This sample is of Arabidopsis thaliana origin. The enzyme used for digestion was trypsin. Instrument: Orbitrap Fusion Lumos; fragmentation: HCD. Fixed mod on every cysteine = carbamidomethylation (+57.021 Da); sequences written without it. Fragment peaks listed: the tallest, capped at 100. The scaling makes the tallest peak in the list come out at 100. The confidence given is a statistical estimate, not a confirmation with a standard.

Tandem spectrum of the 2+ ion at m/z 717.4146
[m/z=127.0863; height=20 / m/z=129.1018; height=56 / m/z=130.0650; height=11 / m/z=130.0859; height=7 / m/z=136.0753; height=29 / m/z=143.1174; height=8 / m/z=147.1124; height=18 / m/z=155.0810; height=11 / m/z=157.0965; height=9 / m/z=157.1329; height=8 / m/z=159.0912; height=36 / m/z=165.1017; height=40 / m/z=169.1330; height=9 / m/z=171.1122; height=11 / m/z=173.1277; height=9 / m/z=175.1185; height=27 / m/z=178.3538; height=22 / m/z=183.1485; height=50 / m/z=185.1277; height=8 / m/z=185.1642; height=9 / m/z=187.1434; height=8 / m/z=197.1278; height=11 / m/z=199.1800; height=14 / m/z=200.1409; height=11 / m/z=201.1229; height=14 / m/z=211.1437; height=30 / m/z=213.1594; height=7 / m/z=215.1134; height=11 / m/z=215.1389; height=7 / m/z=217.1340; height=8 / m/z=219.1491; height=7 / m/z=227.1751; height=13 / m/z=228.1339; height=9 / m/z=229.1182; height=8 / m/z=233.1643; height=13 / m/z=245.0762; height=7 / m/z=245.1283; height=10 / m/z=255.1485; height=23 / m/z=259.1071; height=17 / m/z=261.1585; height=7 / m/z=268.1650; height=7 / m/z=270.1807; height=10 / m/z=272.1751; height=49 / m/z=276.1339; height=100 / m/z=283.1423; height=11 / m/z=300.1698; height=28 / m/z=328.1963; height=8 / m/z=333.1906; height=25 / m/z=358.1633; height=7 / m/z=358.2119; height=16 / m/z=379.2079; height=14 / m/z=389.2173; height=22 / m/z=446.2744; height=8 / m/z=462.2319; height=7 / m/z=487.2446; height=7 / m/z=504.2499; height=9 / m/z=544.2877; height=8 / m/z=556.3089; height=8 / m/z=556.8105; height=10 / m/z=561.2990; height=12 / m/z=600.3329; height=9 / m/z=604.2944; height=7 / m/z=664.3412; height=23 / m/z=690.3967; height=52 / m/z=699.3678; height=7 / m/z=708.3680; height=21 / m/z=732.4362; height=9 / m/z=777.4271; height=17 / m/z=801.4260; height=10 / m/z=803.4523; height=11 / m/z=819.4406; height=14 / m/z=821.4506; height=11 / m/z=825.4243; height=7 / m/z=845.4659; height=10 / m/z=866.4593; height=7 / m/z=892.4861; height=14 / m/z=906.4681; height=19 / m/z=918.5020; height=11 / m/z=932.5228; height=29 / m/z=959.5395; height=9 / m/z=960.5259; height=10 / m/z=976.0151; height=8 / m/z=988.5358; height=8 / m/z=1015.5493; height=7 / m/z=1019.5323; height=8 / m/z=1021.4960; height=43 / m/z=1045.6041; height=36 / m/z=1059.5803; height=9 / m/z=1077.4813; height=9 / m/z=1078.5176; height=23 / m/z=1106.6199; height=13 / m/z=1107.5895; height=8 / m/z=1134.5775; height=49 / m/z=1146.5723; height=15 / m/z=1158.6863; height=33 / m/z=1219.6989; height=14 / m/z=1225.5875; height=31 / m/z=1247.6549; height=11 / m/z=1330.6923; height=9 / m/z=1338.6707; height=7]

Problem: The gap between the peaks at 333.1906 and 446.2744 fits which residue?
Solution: Here the gap is 113.0838, a match for leucine or isoleucine (L/I) with its residue mass of 113.0841.

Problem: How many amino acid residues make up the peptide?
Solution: The peptide is 11 residues long.

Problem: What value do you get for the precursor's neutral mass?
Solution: The value is 1432.815 Da, the product of (m/z − 1.00728) and 2.

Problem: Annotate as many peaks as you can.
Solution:
* 147.11 = y1 +K
* 333.19 = y2 +W
* 446.27 = y3 +L
* 690.40 = y5 +PF
* 819.44 = y6 +E
* 932.52 = y7 +L
* 1045.60 = y8 +L
* 1158.69 = y9 +I
* 276.13 = b2 +FQ
* 389.22 = b3 +I
* 988.54 = b8
* 129.10 = y1-H2O
* 130.09 = y1-NH3
* 801.43 = y6-H2O
* 259.11 = b2-NH3
* 358.21 = int(PFL)
* 544.29 = int(PFLW)
* 159.09 = imm(W)

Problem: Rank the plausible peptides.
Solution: FQILLEPFLWK
Confidence in the match: very strong

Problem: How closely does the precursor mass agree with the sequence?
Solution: theoretical_mz=717.4132; error=+1.9 ppm.

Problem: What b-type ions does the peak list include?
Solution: b2, b3 and b8.

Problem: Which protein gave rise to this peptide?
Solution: Protoporphyrinogen oxidase 2, chloroplastic/mitochondrial (PPOX2, Q8S9J1), residues 131 to 141 (shared; other genes: 3).